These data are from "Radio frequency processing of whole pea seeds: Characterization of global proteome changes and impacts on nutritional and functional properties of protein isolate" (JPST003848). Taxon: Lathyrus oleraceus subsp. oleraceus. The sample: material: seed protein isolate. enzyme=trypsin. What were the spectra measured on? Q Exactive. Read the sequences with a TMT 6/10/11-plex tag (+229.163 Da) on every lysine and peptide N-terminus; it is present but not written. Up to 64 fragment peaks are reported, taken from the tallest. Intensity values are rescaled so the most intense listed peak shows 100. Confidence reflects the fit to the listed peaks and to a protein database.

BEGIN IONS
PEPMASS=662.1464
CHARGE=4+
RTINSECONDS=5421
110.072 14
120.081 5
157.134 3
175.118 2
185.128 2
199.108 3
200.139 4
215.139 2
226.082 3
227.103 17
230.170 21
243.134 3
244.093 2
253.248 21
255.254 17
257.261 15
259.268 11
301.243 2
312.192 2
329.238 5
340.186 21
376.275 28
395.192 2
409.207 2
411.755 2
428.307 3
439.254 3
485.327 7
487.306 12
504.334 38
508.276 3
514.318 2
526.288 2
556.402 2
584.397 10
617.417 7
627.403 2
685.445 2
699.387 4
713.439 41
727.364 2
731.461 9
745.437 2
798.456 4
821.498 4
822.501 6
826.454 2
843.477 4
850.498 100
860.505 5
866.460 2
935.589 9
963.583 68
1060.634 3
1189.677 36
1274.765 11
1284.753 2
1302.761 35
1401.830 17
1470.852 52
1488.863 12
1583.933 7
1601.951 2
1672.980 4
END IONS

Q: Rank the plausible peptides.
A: VVGVEHIPELVSLAIENIQK (99%)

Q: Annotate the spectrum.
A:
850.498: b6
963.583: b7
1470.852: b12-H2O
713.439: b5
504.334: y2
1189.677: b9
1302.761: b10
376.275: y1
340.186: int IPE
230.170: intact tag
1401.830: b11
227.103: int PE
110.072: imm H
1488.863: b12
1274.765: a10
584.397: b4
731.461: y4
935.589: a7
1583.933: b13-H2O
617.417: y3
485.327: b3
822.501: a6
329.238: b1
860.505: y5
843.477: y5-NH3
1672.980: b14
199.108: int PE-CO
243.134: int EL
439.254: int PELV
157.134: int LA-CO
428.307: b2
1060.634: b8
226.082: int EN-H2O
244.093: int EN
526.288: int PELVS
1284.753: b10-H2O
556.402: a4
301.243: a1
685.445: a5
1601.951: b13
215.139: int EL-CO
185.128: int LA

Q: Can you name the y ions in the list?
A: y1, y2, y3, y4 and y5.

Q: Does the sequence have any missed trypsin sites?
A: None.

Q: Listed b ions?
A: b1, b2, b3, b4, b5, b6, b7, b8, b9, b10, b11, b12, b13 and b14.

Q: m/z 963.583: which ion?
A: The peak at m/z 963.583 is b7: the first 7 residues (VVGVEHI), charge 1+.